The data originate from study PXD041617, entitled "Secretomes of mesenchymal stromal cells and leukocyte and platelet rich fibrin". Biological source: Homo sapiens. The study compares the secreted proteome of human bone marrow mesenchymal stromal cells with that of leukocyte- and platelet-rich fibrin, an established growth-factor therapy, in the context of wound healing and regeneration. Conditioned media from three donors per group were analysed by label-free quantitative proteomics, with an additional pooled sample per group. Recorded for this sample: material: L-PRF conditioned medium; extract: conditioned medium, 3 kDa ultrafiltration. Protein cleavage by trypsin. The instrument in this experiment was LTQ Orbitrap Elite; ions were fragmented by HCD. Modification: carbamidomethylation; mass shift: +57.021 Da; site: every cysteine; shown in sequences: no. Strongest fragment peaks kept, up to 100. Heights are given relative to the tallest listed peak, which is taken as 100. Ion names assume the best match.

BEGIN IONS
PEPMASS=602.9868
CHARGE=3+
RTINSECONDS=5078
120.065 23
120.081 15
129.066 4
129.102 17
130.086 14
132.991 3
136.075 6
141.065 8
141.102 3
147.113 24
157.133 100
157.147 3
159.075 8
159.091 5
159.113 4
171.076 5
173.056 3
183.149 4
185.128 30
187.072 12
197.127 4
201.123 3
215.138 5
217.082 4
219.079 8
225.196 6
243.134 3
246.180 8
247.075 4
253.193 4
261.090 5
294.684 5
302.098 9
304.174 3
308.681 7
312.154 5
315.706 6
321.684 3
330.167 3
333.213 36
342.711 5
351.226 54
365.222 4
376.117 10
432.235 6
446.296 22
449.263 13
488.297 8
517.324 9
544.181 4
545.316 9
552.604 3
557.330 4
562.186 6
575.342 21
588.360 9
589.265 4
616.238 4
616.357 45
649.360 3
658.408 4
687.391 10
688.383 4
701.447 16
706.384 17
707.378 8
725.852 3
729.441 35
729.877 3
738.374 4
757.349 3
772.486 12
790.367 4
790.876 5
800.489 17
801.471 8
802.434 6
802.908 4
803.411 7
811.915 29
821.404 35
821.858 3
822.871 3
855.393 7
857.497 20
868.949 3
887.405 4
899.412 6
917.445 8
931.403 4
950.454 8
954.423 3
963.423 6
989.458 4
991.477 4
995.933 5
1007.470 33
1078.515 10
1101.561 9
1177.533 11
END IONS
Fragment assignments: Imm-F (120.081) | internal-AG (129.066) | y1-H2O (129.102) | y1-NH3 (130.086) | y1 (147.113) | a2 (157.133) | internal-GE-CO (159.075) | b2 (185.128) | internal-GE (187.072) | internal-IS (201.123) | y4-NH3²⁺ (215.138) | internal-DM-CO (219.079) | internal-EI (243.134) | y2 (246.180) | internal-DM (247.075) | internal-ME (261.090) | internal-GED (302.098) | internal-FR (304.174) | b5²⁺ (308.681) | internal-EIS-H2O (312.154) | internal-EIS (330.167) | y3 (333.213) | b6²⁺ (365.222) | internal-EDM (376.117) | internal-FRQ (432.235) | y4 (446.296) | b4 (488.297) | internal-LFRQ (545.316) | y5-H2O (557.330) | y5 (575.342) | a5 (588.360) | b5 (616.357) | a6 (701.447) | y6 (706.384) | b6 (729.441) | y13²⁺ (738.374) | y14-H2O²⁺ (802.908) | y14²⁺ (811.915) | y7 (821.404) | b8 (857.497) | y8 (950.454) | y9-H2O (989.458) | y9 (1007.470) | y10 (1078.515) | b10 (1101.561)
Ranked matches:
#1 ALFRQLAGEDMEISVK - 0.99
Modifications: none
Calculated monoisotopic mass: 1805.9346 Da
Precursor error: +2.2 ppm
Backbone bonds with an ion: 14 of 15
Protein's organism: Homo sapiens
Observed mass: 1805.939 Da
Residues whose order the peaks leave open: A1-L2